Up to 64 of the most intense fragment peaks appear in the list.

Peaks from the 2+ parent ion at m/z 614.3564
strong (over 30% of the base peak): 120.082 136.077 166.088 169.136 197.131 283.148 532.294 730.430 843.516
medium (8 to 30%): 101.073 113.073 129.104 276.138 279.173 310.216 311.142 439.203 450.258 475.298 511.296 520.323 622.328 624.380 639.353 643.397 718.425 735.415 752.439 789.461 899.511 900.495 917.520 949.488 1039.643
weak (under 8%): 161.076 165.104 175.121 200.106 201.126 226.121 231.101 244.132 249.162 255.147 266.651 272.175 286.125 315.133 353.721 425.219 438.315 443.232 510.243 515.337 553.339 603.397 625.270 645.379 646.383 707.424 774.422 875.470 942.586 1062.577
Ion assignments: 175.121 y(1), 515.337 y(5), 643.397 y(7), 730.430 y(8), 843.516 y(9), 942.586 y(10), 1039.643 y(11), 520.323 y(11)^2, 286.125 b(3), 161.076 a(2)
ID: GMPVLSGAGIIGR [99%]
Modifications: none
Molecular formula: C53H94N16O15S
Bond coverage: 7 of 12
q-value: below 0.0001
Precursor neutral mass: 1226.698 Da
Order not fixed by the main ion series: G1-M2, G7-A8, G9-G12
Looks chimeric with: DKDLLQSYTELPYPR, 3+, precursor 613.32. Ions: 244.132 b(2), 272.175 y(2), 532.294 y(4), 645.379 y(5), 774.422 y(6), 875.470 y(7)

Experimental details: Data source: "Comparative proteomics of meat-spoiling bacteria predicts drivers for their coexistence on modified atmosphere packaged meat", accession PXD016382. Recorded for this sample: material: bacterial cells; medium: meat simulation medium; time: exponential growth phase. Proteolysis: trypsin. Data were collected with HCD fragmentation on Q Exactive HF-X.